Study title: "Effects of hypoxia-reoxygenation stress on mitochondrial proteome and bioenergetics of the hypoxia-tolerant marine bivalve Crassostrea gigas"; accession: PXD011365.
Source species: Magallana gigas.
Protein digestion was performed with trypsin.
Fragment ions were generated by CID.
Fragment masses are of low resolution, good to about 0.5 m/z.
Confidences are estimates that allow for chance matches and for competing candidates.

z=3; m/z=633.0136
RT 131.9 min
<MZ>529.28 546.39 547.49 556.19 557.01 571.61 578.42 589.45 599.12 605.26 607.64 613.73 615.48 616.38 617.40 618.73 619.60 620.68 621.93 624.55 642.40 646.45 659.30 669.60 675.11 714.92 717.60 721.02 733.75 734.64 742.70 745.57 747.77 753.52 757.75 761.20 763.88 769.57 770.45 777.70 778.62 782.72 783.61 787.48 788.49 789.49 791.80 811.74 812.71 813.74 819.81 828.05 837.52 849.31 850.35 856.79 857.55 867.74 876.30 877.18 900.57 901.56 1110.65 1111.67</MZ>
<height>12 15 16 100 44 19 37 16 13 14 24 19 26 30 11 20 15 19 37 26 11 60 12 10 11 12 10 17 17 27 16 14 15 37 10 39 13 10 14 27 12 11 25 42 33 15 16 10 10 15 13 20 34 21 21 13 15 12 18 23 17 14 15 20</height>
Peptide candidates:
#1 [+57.0215]-GSAAAMLQPLLDNQIGLK (prob. 25%)
#2 GSAAAM[+57.0215]LQPLLDNQIGLK (prob. 5%)
The doubt is over which residue is modified.
Observed mass: 1896.019 Da
Peak annotations, taking the likeliest candidate:
m/z 556.19: y10 2+ or b11 2+
m/z 659.30: b7
m/z 734.64: b14 2+
m/z 770.45: y7-NH3 or b8-NH3
m/z 777.70: y14 2+
m/z 787.48: y7
m/z 900.57: y8
m/z 1110.65: y10 or b11